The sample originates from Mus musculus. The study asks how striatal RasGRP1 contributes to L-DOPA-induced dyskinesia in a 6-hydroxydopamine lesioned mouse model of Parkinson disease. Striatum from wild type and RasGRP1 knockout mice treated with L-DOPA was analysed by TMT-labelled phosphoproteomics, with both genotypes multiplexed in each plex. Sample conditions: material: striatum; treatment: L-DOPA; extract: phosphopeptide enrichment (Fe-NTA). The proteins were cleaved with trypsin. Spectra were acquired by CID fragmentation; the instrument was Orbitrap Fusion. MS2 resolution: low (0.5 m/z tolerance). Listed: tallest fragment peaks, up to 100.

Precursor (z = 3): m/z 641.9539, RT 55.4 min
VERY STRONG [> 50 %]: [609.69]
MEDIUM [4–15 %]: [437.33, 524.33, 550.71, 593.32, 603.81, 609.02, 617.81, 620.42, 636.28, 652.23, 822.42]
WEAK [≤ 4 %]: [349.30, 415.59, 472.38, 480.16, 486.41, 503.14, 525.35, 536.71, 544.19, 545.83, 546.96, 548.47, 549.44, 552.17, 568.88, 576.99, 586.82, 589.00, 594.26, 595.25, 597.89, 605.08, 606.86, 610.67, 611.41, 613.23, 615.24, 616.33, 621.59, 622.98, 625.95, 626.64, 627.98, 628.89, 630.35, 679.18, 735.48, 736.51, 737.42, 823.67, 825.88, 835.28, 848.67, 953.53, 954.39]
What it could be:
  [TMT6plex]-PQS[Phospho]PDHMSDASISSR, probability 0.99
Mods: a TMT 6/10/11-plex tag on the N-terminus and phosphorylation on S3
Molecular formula: C72[13C]4H124N22[15N]O31PS
Theoretical neutral mass: 1922.8396 Da
Precursor mass error: +0.1 ppm
Matched intensity: 52%
Cleavages seen: 4 of 14
Source protein: Capping protein inhibiting regulator of actin like (Cracdl, E9Q3M9)
Protein's organism: Mus musculus
Observed mass: 1922.840 Da
Annotation: prec-H3PO4+++ = 609.69, y8+ = 822.42, b3-H3PO4+ = 524.33, y6+ = 620.42, b5-H3PO4+ = 736.51, b6++ = 486.41, y10++ = 545.83, b5-H3PO4+ isotope = 737.42